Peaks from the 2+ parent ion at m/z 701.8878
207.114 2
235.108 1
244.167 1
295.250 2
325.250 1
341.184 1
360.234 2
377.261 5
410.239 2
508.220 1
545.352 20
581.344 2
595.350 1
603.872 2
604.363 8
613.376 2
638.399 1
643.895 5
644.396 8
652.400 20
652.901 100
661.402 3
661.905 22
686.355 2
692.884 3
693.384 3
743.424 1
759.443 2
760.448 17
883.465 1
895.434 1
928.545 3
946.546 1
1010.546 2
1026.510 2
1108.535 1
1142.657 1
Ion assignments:
377.26  y3 +PVR[Label:13C(6)]
545.35  y5 +PA
1108.54  y11
295.25  b2 +R[Label:13C(6)]K[Label:2H(4)]
1026.51  b10
360.23  y3-NH3
1010.55  y11-H3PO4
1142.66  y12-H3PO4
760.45  b8-H3PO4
928.55  b10-H3PO4
652.90  precursor-H3PO4++
692.88  precursor-H2O++
693.38  precursor-NH3++
Candidate: R[Label:13C(6)]K[Label:2H(4)]PNAGGS[Phospho]PAPVR[Label:13C(6)]
Chance of being right: 0.65

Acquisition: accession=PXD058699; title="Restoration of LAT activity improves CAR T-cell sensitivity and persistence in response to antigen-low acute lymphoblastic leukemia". Species: Homo sapiens. The sample: strain: Jurkat (CD22BBz CAR clone) co-incubated with NALM6; material: cells; time: 15 min co-incubation; extract: phosphopeptides (TiO2 and Fe-NTA enrichment); fraction: high pH fraction 11. Proteolysis was carried out with trypsin. MS instrument: Q Exactive HF-X | fragmentation: HCD.